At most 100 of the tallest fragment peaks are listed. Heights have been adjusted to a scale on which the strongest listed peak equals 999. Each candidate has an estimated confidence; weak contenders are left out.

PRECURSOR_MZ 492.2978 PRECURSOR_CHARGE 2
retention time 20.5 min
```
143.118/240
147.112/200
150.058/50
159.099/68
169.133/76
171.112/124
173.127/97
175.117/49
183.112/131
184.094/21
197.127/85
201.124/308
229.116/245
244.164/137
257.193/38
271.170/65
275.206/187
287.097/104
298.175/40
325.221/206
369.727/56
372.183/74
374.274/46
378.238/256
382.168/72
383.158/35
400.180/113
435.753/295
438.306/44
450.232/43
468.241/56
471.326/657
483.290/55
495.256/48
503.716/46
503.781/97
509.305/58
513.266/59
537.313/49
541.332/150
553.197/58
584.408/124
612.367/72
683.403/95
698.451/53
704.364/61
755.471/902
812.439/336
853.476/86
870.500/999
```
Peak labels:
y1 +K	147.11
y2 +K	275.21
y3 +V	374.27
y4 +P	471.33
y5 +L	584.41
y6 +N	698.45
y7 +G	755.47
y7++	378.24
y8 +D	870.50
y8++	435.75
b2 +LD	229.12
b4 +GN	400.18
b5 +L	513.27
y2-H2O	257.19
y7-NH3++	369.73
y8-NH3	853.48
b4-H2O	382.17
b4-NH3	383.16
b5-H2O	495.26
a2	201.12
a4	372.18
p-H2O++	483.29
int PV-CO	169.13
int PV	197.13
int DGN	287.10
int PVK	325.22
int LPVK	438.31
Proposed sequence: LDGNLPVKK
Confidence: confident
Mods: none
Monoisotopic mass: 982.5811 Da
Explained intensity: 72%
Residues whose order the peaks leave open: none

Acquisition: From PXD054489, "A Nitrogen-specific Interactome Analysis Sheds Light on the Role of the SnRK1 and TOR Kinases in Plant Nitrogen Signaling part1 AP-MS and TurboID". This sample is of Arabidopsis thaliana origin. Recorded for this sample: strain: PSB-D cell culture; material: cell suspension culture cells. The digesting enzyme was trypsin. Tandem mass spectra were obtained on Q Exactive.